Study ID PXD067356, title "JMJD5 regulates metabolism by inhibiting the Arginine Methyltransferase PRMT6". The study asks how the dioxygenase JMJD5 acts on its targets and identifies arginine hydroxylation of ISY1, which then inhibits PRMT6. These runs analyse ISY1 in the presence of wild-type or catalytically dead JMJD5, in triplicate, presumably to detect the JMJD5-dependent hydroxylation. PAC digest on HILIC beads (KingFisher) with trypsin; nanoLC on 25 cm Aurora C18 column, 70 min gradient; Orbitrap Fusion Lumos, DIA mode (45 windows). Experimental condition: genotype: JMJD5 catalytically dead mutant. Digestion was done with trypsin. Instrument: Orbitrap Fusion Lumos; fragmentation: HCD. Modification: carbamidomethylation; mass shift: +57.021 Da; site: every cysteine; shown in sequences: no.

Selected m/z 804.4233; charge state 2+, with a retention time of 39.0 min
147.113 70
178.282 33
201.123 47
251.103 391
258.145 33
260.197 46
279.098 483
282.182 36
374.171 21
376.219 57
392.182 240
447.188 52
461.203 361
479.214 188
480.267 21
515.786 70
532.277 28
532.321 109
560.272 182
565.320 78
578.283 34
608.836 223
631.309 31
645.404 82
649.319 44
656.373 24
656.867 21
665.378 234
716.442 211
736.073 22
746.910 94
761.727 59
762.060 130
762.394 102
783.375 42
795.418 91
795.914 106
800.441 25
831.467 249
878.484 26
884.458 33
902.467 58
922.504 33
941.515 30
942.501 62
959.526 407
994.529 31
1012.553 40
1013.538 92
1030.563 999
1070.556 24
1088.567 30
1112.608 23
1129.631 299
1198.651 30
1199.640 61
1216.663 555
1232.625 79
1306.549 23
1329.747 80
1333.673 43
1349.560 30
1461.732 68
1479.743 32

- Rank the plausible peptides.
  DYLSVAQDALRTQK
Est. probability: 99%

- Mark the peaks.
  147.113: y1 +K | 376.219: y3 +TQ | 532.321: y4 +R | 645.404: y5 +L | 716.442: y6 +A | 831.467: y7 +D | 959.526: y8 +Q | 480.267: y8++ | 1030.563: y9 +A | 515.786: y9++ | 1129.631: y10 +V | 565.320: y10++ | 1216.663: y11 +S | 608.836: y11++ | 1329.747: y12 +L | 665.378: y12++ | 746.910: y13++ +Y | 279.098: b2 +DY | 392.182: b3 +L | 479.214: b4 +S | 578.283: b5 +V | 649.319: b6 +A | 1232.625: b11 | 1333.673: b12 +T | 1461.732: b13 +Q | 258.145: y2-NH3 | 941.515: y8-H2O | 942.501: y8-NH3 | 1012.553: y9-H2O | 1013.538: y9-NH3 | 1112.608: y10-NH3 | 1198.651: y11-H2O | 1199.640: y11-NH3 | 656.373: y12-H2O++ | 656.867: y12-NH3++ | 374.171: b3-H2O | 461.203: b4-H2O | 560.272: b5-H2O | 631.309: b6-H2O | 251.103: a2 | 795.418: parent-H2O++ | 795.914: parent-NH3++ | 201.123: internal LS

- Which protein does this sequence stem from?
  Protein WWC2 (WWC2, Q6AWC2, Homo sapiens), residues 102 to 115 (shared; other genes: 1).

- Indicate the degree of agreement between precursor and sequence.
  The mass error is +0.3 ppm, as the calculated m/z is 804.4230.